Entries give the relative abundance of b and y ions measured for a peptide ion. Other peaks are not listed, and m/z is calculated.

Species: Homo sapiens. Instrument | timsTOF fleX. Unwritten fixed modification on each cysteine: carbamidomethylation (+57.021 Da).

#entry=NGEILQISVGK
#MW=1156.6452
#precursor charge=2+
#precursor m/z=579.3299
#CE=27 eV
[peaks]
390.235;0.958 = y4
414.198;0.352 = b4
503.319;0.690 = y5
527.282;0.873 = b5
631.377;0.774 = y6
655.341;0.127 = b6
744.461;0.732 = y7
768.425;1.000 = b7
857.545;1.000 = y8
END

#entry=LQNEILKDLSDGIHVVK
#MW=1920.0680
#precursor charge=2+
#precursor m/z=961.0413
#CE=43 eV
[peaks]
482.309;0.562 = y4
485.235;1.000 = b4
598.320;0.356 = b5
767.441;1.000 = y7
839.499;0.753 = b7
854.473;0.918 = y8
1067.609;0.562 = b9
1210.679;0.575 = y11
1439.774;0.315 = b13
END

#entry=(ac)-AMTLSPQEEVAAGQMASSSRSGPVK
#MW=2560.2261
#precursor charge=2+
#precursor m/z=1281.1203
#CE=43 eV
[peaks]
900.413;0.765 = b8
1106.562;0.265 = y11
1199.561;1.000 = b11
1234.621;0.706 = y12
1362.679;0.323 = y14
END

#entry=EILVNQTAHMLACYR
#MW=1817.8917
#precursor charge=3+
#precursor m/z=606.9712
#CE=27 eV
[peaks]
455.286;0.456 = b4
475.720;0.604 = y7++
498.213;0.426 = y3
511.239;0.802 = y8++
561.763;0.485 = y9++
569.250;0.257 = y4
625.792;0.664 = y10++
682.334;0.564 = y5
682.814;0.614 = y11++
732.348;1.000 = y12++
788.890;0.653 = y13++
813.375;0.495 = y6
950.434;0.604 = y7
1021.471;0.366 = y8
1122.518;0.406 = y9
END

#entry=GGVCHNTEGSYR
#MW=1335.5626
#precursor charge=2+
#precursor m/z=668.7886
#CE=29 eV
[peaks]
482.236;0.259 = y4
511.208;1.000 = b5
611.278;0.471 = y5
712.326;0.682 = y6
963.428;0.106 = y8
1123.458;0.118 = y9
END

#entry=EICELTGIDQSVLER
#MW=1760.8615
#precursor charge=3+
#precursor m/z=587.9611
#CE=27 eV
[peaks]
417.246;0.326 = y3
516.314;1.000 = y4
532.207;0.500 = b4
603.346;0.643 = y5
645.291;0.224 = b5
731.405;0.449 = y6
746.339;0.439 = b6
803.360;0.204 = b7
846.432;0.725 = y7
916.444;0.245 = b8
1016.537;0.214 = y9
END

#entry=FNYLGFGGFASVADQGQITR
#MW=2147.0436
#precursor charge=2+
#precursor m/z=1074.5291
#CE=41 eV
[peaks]
389.251;0.642 = y3
702.389;0.075 = y6
742.356;1.000 = b6
817.416;0.600 = y7
888.453;0.400 = y8
1074.504;0.433 = b10
1074.554;0.575 = y10
END

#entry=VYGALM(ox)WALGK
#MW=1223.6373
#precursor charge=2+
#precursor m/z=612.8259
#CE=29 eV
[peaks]
263.139;0.144 = b2
317.218;1.000 = y3
320.160;0.894 = b3
388.255;0.664 = y4
391.198;0.558 = b4
504.282;0.414 = b5
574.335;0.087 = y5
651.317;0.317 = b6
721.370;0.914 = y6
834.454;0.385 = y7
837.396;0.221 = b7
905.491;0.279 = y8
908.433;0.394 = b8
962.513;0.711 = y9
1021.518;0.404 = b9
1125.576;0.096 = y10
END

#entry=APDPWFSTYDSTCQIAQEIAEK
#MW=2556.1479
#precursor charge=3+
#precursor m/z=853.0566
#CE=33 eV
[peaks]
347.193;1.000 = y3
589.319;0.124 = y5
595.298;0.753 = y10++
645.822;0.483 = y11++
714.325;0.742 = b6
717.378;0.438 = y6
788.415;0.753 = y7
801.357;0.382 = b7
901.499;0.101 = y8
902.404;0.247 = b8
995.957;0.742 = y17++
1029.557;0.236 = y9
1065.468;0.596 = b9
1368.574;0.281 = b12
END

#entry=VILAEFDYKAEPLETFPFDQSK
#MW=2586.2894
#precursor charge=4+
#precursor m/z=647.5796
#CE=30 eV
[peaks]
361.179;0.675 = y6++
397.281;0.096 = b4
526.324;0.342 = b5
624.299;0.272 = y5
640.332;0.807 = b11++
654.827;0.728 = y11++
688.858;0.395 = b12++
721.352;0.877 = y6
809.922;1.000 = b14++
868.420;0.158 = y7
969.468;0.474 = y8
1096.015;0.728 = y18++
1098.510;0.430 = y9
1279.657;0.693 = b11
1508.727;0.105 = y13
END

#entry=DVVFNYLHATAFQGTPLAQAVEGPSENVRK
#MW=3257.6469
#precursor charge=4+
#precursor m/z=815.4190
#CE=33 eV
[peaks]
314.171;0.264 = b3
461.239;0.466 = b4
494.748;0.613 = b8++
575.282;0.251 = b5
580.790;0.534 = b10++
657.344;0.203 = y12++
689.843;0.540 = b12++
738.346;0.233 = b6
753.872;0.380 = b13++
782.383;0.528 = b14++
797.931;0.405 = y15++
848.455;0.399 = y16++
876.966;0.736 = y17++
881.433;0.245 = b16++
886.474;0.245 = y8
940.995;0.264 = y18++
1014.529;0.386 = y19++
1015.517;1.000 = y9
1050.048;0.251 = y20++
1059.526;0.129 = b9
1114.585;0.276 = y10
1160.573;0.325 = b10
1231.611;0.061 = b11
1313.681;0.294 = y12
1378.679;0.258 = b12
1384.718;0.178 = y13
END

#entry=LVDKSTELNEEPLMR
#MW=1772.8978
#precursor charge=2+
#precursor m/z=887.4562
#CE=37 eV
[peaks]
456.282;0.726 = b4
516.296;0.355 = y4
644.361;0.306 = b6
645.339;0.532 = y5
773.404;0.355 = b7
774.381;0.919 = y6
886.488;0.645 = b8
888.424;1.000 = y7
1001.508;0.484 = y8
1130.551;0.161 = y9
1231.599;0.903 = y10
END